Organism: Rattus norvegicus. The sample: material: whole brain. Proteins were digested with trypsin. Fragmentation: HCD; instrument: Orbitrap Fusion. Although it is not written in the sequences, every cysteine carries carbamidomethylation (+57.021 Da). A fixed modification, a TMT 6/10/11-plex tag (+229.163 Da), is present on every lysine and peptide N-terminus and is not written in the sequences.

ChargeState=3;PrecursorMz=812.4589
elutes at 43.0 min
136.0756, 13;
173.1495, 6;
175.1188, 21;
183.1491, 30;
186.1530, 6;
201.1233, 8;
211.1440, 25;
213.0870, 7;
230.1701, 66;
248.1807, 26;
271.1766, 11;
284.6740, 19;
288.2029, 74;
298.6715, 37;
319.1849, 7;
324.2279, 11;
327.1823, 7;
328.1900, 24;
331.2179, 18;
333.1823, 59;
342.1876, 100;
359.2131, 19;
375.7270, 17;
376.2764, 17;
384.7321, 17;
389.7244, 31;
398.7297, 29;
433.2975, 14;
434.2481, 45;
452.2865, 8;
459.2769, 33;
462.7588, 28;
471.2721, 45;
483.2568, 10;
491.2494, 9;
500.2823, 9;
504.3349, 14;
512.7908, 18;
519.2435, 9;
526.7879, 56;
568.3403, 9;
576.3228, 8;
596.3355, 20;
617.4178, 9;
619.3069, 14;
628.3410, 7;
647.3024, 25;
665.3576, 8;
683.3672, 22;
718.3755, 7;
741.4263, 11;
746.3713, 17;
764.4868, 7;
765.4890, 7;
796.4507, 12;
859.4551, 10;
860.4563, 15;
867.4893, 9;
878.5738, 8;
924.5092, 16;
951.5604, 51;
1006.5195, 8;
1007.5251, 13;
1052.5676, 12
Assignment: TQHSLAGQVYAVPLIQPDLR [99%]
Modified residues: only the fixed ones; Elemental formula: C107[13C]4H180N29[15N]O31; Backbone bonds with an ion: 15 of 19; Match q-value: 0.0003; Measured neutral mass: 2434.355 Da; Residues whose order the peaks leave open: Y10-V12, P13-L14, P17-D18
Assignments:
mz,ion
136.0756,immonium Y
175.1188,y1
183.1491,PL-CO internal
201.1233,SL internal
211.1440,PL internal
213.0870,PD internal
230.1701,tag ion
271.1766,y2-NH3
288.2029,y2
298.6715,b3++
324.2279,PLI internal
331.2179,b1
333.1823,b4-H2O++
342.1876,b4++
389.7244,b5-H2O++
398.7297,b5++
434.2481,b6++
452.2865,PLIQ internal
459.2769,b2
462.7588,b7++
483.2568,y4-NH3
500.2823,y4
526.7879,b8++
568.3403,a3
576.3228,b9++
596.3355,b3
628.3410,y5
665.3576,b4-H2O
683.3672,b4
741.4263,y6
796.4507,b5
867.4893,b6
924.5092,b7
951.5604,y8
1052.5676,b8